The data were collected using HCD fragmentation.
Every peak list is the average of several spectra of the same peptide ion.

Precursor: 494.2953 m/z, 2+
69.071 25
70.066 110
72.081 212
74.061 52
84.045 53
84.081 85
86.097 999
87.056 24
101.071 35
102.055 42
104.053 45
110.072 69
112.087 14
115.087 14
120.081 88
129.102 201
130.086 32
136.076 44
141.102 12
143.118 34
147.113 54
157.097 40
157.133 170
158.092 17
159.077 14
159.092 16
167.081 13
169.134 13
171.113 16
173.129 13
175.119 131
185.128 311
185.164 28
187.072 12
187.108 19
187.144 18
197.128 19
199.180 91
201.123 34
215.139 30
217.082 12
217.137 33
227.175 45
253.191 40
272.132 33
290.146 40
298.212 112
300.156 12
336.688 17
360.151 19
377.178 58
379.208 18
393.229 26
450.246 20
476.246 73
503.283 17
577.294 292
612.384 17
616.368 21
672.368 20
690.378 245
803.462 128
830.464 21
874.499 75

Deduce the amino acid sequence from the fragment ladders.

The 2+ precursor at m/z 494.2953 corresponds to a neutral mass of 986.576 Da.

Reading from the C-terminal end, the y series starts at water plus a proton (19.018):
y1 175.119: +156.101 = R
y2 290.146: +115.027 = tentatively D
y3 377.178: +87.032 = S
y4 476.246: +99.068 = V
y5 577.294: +101.048 = T
y6 690.378: +113.084 = L/I
y7 803.462: +113.084 = L/I
y8 874.499: +71.037 = A
Taking the last y ion from MH+ leaves 113.08 = L/I

b-ion ladder, read starting at the N-terminus, from a single proton (1.007):
b2 185.128: +184.121 = a gap that could be A + L/I
b3 298.212: +113.084 = L/I

Together the steps give LALLTVS{115.027}R, with each open stretch written as its mass. L stands for leucine or isoleucine, which have the same mass.

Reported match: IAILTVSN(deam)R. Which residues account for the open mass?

115.027: N(deam), 115.027 by calculation
Total: 986.576 Da calculated, 986.576 Da from the precursor.

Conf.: very high, 99%
Peak annotations:
Imm-V	72.081
Imm-T	74.061
Imm-L/I	86.097
Imm-R-NH3	112.087
a2+	157.133
y1-NH3+	158.092
internal TV-CO	173.129
y1+	175.119
b2+	185.128
internal VS	187.108
internal LT-CO	187.144
internal LT-H2O	197.128
internal IL-CO	199.180
internal TV	201.123
internal LT	215.139
internal IL	227.175
y2-H2O+	272.132
y2+	290.146
b3+	298.212
y6-H2O++	336.688
y3-NH3+	360.151
y3+	377.178
y7-H2O++	393.229
y4+	476.246
y5+	577.294
y6-H2O+	672.368
y6+	690.378
y7+	803.462
y8+	874.499